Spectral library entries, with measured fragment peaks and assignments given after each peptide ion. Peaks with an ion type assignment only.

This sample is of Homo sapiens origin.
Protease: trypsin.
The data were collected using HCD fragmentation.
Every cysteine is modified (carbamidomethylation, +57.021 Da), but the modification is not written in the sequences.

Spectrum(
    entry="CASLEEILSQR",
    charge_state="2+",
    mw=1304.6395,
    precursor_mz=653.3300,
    x=[173.128, 175.120, 201.124, 243.135, 259.094, 303.178, 319.112, 372.176, 390.211, 503.295, 616.380, 728.403, 745.422, 856.456, 857.446, 874.465, 987.546, 1074.581],
    abundance=[6, 15, 7, 12, 8, 9, 10, 10, 64, 48, 37, 6, 66, 8, 7, 100, 21, 17],
    assignment=["int(SL-CO)", "y1", "int(SL)", "int(LE)", "int(EE)", "y2", "b3", "int(LEE)", "y3", "y4", "y5", "y6-NH3", "y6", "y7-H2O", "y7-NH3", "y7", "y8", "y9"]
)
Estimated confidence: near certain, 99%

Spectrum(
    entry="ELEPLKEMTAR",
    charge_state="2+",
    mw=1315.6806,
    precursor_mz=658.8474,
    x=[102.055, 104.053, 175.119, 183.149, 211.144, 215.139, 225.123, 243.134, 368.194, 473.262, 478.243, 528.777, 607.285, 650.337, 735.380, 848.467, 945.518, 1074.553],
    abundance=[55, 50, 40, 33, 19, 95, 20, 45, 12, 59, 18, 37, 40, 11, 48, 23, 100, 19],
    assignment=["a1", "imm. M", "y1", "int(PL-CO)", "int(PL)", "a2", "b2-H2O", "b2", "y6^2", "y8^2", "y4", "y9-H2O^2", "y5", "precursor-NH3^2", "y6", "y7", "y8", "y9"]
)
Estimated confidence: near certain, 99%

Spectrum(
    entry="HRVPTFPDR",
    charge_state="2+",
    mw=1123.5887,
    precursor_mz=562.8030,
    x=[110.072, 112.087, 158.092, 175.119, 213.087, 277.141, 294.168, 365.241, 370.173, 376.209, 387.198, 393.236, 494.271, 534.270, 553.796, 554.292, 573.327, 710.411, 714.358, 732.368, 738.404, 813.426, 831.436, 950.486, 970.509],
    abundance=[11, 4, 4, 100, 5, 35, 31, 3, 17, 9, 6, 9, 6, 3, 21, 48, 4, 9, 3, 40, 15, 4, 43, 74, 7],
    assignment=["imm. H", "imm. R-NH3", "y1-NH3", "y1", "int(PD)", "b2-NH3", "b2", "a3", "y3-NH3", "b3-NH3", "y3", "b3", "y8^2", "y4", "precursor-H2O^2", "precursor-NH3^2", "b5-H2O", "a6", "y6-H2O", "y6", "b6", "y7-H2O", "y7", "b8", "y8-NH3"]
)
Estimated confidence: near certain, 99%